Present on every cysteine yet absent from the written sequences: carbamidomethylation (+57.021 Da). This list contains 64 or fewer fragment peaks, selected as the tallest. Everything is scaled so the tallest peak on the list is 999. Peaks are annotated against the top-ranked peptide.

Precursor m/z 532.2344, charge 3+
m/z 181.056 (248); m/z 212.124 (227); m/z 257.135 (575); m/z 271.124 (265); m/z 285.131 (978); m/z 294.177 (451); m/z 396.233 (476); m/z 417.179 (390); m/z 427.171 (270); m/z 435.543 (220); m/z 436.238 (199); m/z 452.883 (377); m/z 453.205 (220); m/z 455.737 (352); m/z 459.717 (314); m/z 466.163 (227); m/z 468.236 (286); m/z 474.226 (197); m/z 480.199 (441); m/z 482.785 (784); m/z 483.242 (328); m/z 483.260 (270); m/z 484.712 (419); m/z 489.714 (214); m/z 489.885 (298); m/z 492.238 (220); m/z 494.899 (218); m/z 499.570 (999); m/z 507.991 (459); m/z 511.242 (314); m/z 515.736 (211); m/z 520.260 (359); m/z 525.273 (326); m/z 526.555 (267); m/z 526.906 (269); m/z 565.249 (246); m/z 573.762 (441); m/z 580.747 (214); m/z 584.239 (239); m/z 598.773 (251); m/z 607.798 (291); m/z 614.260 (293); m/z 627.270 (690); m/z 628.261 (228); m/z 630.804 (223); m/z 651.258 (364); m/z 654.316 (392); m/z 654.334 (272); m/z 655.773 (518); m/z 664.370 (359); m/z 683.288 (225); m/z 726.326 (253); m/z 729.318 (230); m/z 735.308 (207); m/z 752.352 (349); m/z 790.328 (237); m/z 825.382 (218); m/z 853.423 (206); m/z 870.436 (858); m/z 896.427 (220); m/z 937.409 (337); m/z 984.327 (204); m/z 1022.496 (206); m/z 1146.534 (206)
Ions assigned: 294.177 is y2; 664.370 is y5; 484.712 is y7^2; 655.773 is y10^2; 729.318 is y11^2; 285.131 is b2; 627.270 is b5; 466.163 is b7^2; 651.258 is b10^2; 870.436 is y7-H3PO4; 417.179 is b7-H3PO4^2; 257.135 is a2; 499.570 is precursor-H3PO4^3; 526.555 is precursor-NH3^3; 480.199 is int PMNH
Top candidate: HFPMNHS(ph)LQEFK - high
Chemical formula: C69H100N19O21PS; Theoretical neutral mass: 1593.6799 Da; Precursor error: +0.9 ppm; Cleavages seen: 5 of 11; Protein's organism: Homo sapiens; Precursor neutral mass: 1593.681 Da

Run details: The sample comes from Homo sapiens. Digestion: trypsin. Instrument: autoflex.